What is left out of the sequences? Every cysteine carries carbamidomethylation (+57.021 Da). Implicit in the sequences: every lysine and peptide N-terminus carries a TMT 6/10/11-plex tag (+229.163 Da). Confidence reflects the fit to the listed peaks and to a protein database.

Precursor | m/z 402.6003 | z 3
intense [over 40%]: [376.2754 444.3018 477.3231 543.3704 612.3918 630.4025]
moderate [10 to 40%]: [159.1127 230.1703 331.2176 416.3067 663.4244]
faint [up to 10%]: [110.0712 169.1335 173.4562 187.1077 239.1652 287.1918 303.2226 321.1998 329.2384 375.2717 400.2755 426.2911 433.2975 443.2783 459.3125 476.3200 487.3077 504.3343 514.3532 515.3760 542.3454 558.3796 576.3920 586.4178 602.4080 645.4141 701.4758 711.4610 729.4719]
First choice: TLVSVTK
Certainty: secure, 98%
Calculated monoisotopic mass: 1204.7797 Da | Explained intensity: 90%
Assigned peaks:
376.2754 y1
477.3231 y2
239.1652 y2^2
576.3920 y3
663.4244 y4
331.2176 b1
444.3018 b2
543.3704 b3
630.4025 b4
729.4719 b5
459.3125 y2-H2O
558.3796 y3-H2O
645.4141 y4-H2O
426.2911 b2-H2O
612.3918 b4-H2O
711.4610 b5-H2O
303.2226 a1
416.3067 a2
515.3760 a3
602.4080 a4
701.4758 a5
159.1127 internal VS-CO
187.1077 internal VS
230.1703 cleaved tag

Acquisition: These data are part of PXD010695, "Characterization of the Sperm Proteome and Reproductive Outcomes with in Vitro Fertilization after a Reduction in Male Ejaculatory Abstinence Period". The sample was prepared from Homo sapiens. The sample: material: sperm from semen; clinical group: normal. For digestion, trypsin was used. Spectra from Orbitrap Fusion, fragmentation method HCD.